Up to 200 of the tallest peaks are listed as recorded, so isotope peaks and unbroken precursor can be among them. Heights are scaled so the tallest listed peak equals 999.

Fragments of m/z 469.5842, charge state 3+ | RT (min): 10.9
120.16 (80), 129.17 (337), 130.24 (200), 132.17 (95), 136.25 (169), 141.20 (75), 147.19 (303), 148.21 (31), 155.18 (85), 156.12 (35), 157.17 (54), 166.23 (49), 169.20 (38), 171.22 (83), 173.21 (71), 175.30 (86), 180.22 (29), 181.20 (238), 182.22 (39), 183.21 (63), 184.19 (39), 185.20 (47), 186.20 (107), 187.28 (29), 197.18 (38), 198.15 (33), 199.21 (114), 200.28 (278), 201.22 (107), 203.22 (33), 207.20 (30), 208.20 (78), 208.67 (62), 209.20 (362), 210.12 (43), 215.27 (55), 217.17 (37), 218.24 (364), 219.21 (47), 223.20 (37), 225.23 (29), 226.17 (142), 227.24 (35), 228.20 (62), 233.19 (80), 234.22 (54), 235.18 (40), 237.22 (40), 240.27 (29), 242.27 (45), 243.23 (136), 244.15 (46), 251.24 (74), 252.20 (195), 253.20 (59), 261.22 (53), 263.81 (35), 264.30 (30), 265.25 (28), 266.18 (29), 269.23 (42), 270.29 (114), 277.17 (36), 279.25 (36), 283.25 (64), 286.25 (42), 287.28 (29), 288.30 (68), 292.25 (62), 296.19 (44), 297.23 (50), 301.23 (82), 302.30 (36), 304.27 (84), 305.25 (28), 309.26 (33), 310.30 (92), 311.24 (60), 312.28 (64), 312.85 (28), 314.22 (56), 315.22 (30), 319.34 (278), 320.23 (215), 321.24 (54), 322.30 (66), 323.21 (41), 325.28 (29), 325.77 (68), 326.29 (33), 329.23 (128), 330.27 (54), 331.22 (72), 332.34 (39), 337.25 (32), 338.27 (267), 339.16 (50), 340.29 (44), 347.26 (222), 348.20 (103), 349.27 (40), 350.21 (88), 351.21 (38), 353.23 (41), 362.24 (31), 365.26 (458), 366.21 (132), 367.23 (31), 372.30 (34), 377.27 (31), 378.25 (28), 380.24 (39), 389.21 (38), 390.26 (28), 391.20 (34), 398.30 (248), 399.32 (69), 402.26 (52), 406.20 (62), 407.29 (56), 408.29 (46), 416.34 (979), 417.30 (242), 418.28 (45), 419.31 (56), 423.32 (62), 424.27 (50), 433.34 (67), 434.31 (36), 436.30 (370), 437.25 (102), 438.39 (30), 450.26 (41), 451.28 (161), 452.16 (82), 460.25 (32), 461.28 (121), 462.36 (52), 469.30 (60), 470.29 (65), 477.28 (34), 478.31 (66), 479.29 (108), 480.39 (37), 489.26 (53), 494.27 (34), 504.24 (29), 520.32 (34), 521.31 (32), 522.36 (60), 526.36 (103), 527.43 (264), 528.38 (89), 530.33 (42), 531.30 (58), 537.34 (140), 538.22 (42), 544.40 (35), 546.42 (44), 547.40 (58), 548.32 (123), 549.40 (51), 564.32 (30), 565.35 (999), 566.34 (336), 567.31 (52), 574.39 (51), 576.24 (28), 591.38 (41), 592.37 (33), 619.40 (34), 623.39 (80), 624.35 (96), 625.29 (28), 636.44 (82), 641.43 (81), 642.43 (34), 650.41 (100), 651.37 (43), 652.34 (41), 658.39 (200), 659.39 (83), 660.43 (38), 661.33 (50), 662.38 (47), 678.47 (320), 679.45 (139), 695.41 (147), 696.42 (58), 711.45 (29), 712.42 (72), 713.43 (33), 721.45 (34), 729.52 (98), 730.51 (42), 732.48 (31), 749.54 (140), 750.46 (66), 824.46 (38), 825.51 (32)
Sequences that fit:
* NIHAEIANQPTAK 0.99
Modified residues: none | Chemical formula: C60H99N19O20 | Calculated mass: 1405.7314 Da | Error: -0.4 ppm | Share of listed intensity explained: 38% | Cleavages seen: 10 of 12 | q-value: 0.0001 | Protein match: Apolipophorins (LOC408961, A0A7M7SQ18) | Observed mass: 1405.731 Da
Ion assignments:
y1	147.19
y2	218.24
y3	319.34
y4	416.34
y5	544.40
y6	658.39
y7	729.52
b2	228.20
b4	436.30
b5	565.35
b6	678.47
b7	749.54
y1-H2O	129.17
y3-H2O	301.23
y4-H2O	398.30
y5-H2O	526.36
b3-H2O	347.26
b5-NH3	548.32
a5	537.34
b3 or y7 2+	365.26
y4 13C	417.30
b4 13C	437.25
b5-NH3 13C	549.40
b5 13C	566.34
y6 13C	659.39
b6 13C	679.45
y7 13C	730.51
b7 13C	750.46

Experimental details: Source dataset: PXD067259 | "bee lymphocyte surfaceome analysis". Species of origin: Apis mellifera. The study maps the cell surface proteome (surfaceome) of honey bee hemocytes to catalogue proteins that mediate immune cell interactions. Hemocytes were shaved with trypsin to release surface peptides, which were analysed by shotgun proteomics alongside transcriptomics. Experimental condition: material: hemocytes; extract: cell-surface tryptic shaving peptides. Protease: trypsin. Mass spectrometer Orbitrap Exploris 240, fragmentation HCD. Fragment masses are of low resolution, good to about 0.5 m/z.